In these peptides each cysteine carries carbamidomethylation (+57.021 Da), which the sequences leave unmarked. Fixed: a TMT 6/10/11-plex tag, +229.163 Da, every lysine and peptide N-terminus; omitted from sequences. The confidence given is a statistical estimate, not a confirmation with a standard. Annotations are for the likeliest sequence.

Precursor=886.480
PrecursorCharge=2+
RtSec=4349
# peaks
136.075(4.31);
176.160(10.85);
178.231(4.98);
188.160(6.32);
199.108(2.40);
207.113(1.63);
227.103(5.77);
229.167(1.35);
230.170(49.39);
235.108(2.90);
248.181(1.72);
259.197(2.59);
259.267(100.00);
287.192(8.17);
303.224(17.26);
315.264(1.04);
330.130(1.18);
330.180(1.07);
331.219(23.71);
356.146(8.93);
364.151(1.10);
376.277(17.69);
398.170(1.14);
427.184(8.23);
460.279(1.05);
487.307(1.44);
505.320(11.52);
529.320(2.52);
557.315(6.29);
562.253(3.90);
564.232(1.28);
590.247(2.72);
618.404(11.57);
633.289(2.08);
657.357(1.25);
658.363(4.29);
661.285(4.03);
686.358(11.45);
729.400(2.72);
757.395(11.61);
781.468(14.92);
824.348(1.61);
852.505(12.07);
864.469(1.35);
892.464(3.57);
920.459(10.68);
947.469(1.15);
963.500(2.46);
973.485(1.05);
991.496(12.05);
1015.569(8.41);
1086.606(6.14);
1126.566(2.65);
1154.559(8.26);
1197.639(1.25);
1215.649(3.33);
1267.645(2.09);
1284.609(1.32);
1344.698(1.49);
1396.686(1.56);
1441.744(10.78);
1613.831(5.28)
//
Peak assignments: 136.075 = imm Y, 199.108 = int(PE-28), 207.113 = int(AY-28), 227.103 = int(PE), 230.170 = intact tag, 235.108 = int(AY), 303.224 = a_1, 330.130 = int(EEA), 331.219 = b_1, 356.146 = int(PEE), 364.151 = int(EAY), 376.277 = y_1, 398.170 = int(YAY), 427.184 = int(PEEA), 487.307 = y_2-18, 505.320 = y_2, 529.320 = a_3, 557.315 = b_3, 590.247 = int(PEEAY), 618.404 = y_3, 658.363 = a_4, 661.285 = int(PEEAYA), 686.358 = b_4, 729.400 = a_5, 757.395 = b_5, 781.468 = y_4, 852.505 = y_5, 892.464 = a_6, 920.459 = b_6, 963.500 = a_7, 973.485 = b_7-18, 991.496 = b_7, 1015.569 = y_6, 1086.606 = y_7, 1126.566 = a_8, 1154.559 = b_8, 1197.639 = y_8-18, 1215.649 = y_8, 1267.645 = b_9, 1344.698 = y_9, 1396.686 = b_10, 1441.744 = y_10
Suggested sequence: TPEEAYAYLEK, 0.99
Monoisotopic mass: 1770.9446 Da; Share of listed intensity explained: 67%; Backbone bonds with an ion: 10 of 10; Protein: Aspartyl/glutamyl-tRNA(Asn/Gln) amidotransferase subunit B (gatB, O30509); Protein positions: 160-170; Species: Bacillus subtilis; Neutral mass: 1770.945 Da; Stretches of unproven order: none

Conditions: The specimen is from Bacillus subtilis PY79. The sample: strain: PY79; material: mature spores; extract: high pH reversed-phase peptide fraction; fraction: 3. Digestion enzyme: trypsin. Instrument = Orbitrap Fusion.